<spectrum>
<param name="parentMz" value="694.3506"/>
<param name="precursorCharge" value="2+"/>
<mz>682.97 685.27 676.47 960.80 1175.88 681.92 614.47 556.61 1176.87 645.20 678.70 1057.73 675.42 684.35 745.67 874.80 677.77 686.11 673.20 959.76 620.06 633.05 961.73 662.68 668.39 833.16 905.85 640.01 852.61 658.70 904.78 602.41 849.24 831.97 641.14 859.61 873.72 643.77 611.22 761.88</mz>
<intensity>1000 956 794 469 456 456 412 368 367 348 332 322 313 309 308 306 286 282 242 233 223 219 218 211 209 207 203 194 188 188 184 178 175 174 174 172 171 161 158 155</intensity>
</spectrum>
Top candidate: IVSEDVMPWPSK (confidence 90%)
PTMs: none; Chemical formula: C63H98N14O19S; Share of listed intensity explained: 26%; Bond coverage: 5 of 11; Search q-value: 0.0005; Observed mass: 1386.687 Da; Residues whose order the peaks leave open: I1-V2, S3-E4, D5-V6, P8-W9, P10-K12
Fragment annotation: 685.27 precursor-H2O^2, 1175.88 y10, 614.47 y5, 1176.87 y10 M+1, 1057.73 b9, 745.67 y6, 959.76 y8, 643.77 b6

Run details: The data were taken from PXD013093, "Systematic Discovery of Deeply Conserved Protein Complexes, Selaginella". The sample was taken from Selaginella moellendorffii. Enzyme used for proteolysis: trypsin. The peptides were measured on Orbitrap Fusion Lumos. Low-resolution MS/MS; allow 0.5 m/z on fragment masses.